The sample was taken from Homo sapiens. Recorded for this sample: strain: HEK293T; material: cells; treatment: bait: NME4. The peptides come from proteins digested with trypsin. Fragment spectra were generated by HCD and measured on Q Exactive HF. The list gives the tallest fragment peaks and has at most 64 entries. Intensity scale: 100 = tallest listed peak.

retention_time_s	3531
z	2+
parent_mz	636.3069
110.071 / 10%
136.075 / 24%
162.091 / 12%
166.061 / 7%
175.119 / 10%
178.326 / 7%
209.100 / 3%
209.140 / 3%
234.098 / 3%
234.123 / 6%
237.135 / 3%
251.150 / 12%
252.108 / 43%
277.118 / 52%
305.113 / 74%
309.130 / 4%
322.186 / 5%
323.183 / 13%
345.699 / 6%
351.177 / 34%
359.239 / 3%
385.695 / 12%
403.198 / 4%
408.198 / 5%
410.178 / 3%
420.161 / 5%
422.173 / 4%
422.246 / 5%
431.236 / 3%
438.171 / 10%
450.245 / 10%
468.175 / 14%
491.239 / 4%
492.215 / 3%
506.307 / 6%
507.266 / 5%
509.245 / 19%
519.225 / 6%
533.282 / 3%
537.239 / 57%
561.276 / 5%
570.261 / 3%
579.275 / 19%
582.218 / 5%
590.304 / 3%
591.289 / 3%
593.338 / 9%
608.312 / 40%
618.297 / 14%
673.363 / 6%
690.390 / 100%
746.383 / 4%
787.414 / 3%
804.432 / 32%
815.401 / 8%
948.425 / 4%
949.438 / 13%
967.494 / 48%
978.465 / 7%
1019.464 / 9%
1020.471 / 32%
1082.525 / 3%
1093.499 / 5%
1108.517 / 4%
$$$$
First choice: [Delta:H(2)C(2)]-YDYNPSFAIR
Match confidence: fairly confident, 90%
Calculated mass: 1270.5982 Da; Mass error: +0.8 ppm; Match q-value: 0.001; Organism: Homo sapiens; Precursor neutral mass: 1270.599 Da; Stretches of unproven order: A8-I9
Fragment annotation: immonium Y at 136.075; a1 at 162.091; y1 at 175.119; a2 at 277.118; b2 at 305.113; y6++ at 345.699; y3 at 359.239; int. PSFA at 403.198; b3 at 468.175; y4 at 506.307; b4 at 582.218; y5 at 593.338; y6-NH3 at 673.363; y6 at 690.390; y7-NH3 at 787.414; y7 at 804.432; y8 at 967.494; y9 at 1082.525